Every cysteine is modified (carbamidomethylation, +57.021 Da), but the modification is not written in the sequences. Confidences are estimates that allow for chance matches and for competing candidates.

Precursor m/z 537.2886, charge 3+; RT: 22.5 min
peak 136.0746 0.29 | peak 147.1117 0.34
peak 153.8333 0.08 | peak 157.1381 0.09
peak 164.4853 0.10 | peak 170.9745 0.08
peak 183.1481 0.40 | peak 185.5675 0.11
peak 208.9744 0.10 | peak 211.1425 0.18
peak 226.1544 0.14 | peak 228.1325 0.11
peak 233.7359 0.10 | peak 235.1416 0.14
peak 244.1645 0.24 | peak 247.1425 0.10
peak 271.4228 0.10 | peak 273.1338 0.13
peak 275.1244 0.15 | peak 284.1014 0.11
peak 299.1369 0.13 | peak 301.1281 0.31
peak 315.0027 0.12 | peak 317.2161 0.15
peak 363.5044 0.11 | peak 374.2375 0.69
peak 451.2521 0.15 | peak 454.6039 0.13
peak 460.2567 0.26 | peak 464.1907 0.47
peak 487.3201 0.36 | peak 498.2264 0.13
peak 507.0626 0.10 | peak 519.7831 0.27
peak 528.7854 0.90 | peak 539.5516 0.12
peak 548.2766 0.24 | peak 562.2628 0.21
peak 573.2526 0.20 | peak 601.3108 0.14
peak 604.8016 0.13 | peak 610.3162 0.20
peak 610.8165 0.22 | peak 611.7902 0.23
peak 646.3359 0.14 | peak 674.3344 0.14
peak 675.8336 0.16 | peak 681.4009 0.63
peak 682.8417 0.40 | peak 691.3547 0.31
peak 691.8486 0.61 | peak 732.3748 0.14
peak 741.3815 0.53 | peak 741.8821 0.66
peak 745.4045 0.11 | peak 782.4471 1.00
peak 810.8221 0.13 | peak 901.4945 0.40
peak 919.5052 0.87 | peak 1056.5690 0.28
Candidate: KVYYHHTGHIGGIK
P(correct): 0.99
Modifications: none
Formula: C75H112N22O18
Theoretical neutral mass: 1608.8525 Da
Mass error: -5.3 ppm
Explained intensity: 74%
Bond coverage: 12 of 13
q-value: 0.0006
Observed mass: 1608.844 Da
Peptide ends: one end was not made by the enzyme
Peak assignments:
y8	782.4471
y10(2+)	528.7854
y9	919.5052
y4	374.2375
y13(2+) 13C	741.8821
y7	681.4009
y12(2+)	691.8486
y13(2+)	741.3815
YYH internal	464.1907
y12-18(2+)	682.8417
y9-18	901.4945
y5	487.3201
y1	147.1117
b5	691.3547
YH internal	301.1281
Y immonium	136.0746
y10	1056.5690
y10-18(2+)	519.7831
y9(2+)	460.2567
y5(2+)	244.1645
y11(2+) 13C	610.8165
y11(2+)	610.3162
b2-17	211.1425
b12(2+)	675.8336
y3	317.2161
y9-18(2+)	451.2521
HH internal	275.1244
y11-18(2+)	601.3108
b13(2+)	732.3748
YH-28 internal	273.1338
IGG internal	228.1325

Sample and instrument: enzyme=trypsin. Acquired on Orbitrap Fusion Lumos with HCD.